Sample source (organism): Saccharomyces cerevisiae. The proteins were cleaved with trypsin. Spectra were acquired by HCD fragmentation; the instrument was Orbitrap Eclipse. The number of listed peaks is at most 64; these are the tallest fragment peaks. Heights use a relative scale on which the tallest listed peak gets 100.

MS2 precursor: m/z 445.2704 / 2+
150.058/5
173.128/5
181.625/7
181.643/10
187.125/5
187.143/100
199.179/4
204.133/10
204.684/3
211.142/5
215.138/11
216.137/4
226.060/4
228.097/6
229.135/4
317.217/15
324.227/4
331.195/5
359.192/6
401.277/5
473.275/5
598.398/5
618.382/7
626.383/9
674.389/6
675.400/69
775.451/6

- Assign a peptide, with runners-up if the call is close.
  1) TLGSTILGK (prob. 99%)

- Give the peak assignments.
  187.143 a2, 204.133 y2, 215.138 b2, 317.217 y3, 331.195 a4, 359.192 b4, 618.382 y6, 675.400 y7

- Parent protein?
  Lipid droplet phospholipase 1 (LPL1, Q08448), residues 149 to 157.